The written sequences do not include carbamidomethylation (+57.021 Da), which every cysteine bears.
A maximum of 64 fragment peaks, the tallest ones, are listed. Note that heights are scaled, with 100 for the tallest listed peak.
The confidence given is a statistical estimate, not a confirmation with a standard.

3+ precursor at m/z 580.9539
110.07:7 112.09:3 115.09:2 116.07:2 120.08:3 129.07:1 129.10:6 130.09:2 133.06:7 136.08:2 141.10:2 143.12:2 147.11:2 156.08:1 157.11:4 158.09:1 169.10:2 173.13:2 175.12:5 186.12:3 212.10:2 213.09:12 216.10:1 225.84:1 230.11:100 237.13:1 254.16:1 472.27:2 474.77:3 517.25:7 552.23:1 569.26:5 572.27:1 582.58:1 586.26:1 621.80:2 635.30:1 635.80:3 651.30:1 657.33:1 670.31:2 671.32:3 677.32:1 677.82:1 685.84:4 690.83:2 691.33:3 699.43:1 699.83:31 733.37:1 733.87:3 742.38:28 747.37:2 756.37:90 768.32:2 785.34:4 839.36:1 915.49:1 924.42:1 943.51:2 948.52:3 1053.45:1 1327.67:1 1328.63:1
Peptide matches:
#1 RPAEDTDRETVAGIPN	99%
Mods: none; Elemental formula: C71H117N23O28; Monoisotopic mass: 1739.8438 Da; Precursor mass error: -2.3 ppm; Bond coverage: 8 of 15; Protein match: AT-rich interactive domain-containing protein 2 (ARID2, Q68CP9); Position in protein: 1517-1532; Protein's organism: Homo sapiens; Peptide ends: one end was not made by the enzyme
Marked peaks: imm R-17 at 112.09 | int(AG) at 129.07 | y1 at 133.06 | int(PA-28) at 141.10 | int(PA) at 169.10 | y2-18 at 212.10 | y2-17 at 213.09 | y2 at 230.11 | b2-17 at 237.13 | b2 at 254.16 | b5 at 569.26 | y12-18^2+ at 635.30 | b11^2+ at 635.80 | b12^2+ at 671.32 | b13-18^2+ at 690.83 | b13-17^2+ at 691.33 | b13^2+ at 699.83 | b14-18^2+ at 747.37 | b14^2+ at 756.37 | b7-17 at 768.32 | b7 at 785.34 | b8-17 at 924.42 | b9-17 at 1053.45

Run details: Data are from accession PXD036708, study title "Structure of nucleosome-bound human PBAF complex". Derived from Homo sapiens. Sample conditions: strain: Expi293F; material: purified recombinant PBAF complex bound to acetylated nucleosome; treatment: DSS cross-linking with ADP-BeF3. Proteolysis was carried out with trypsin. These are HCD spectra acquired on Q Exactive.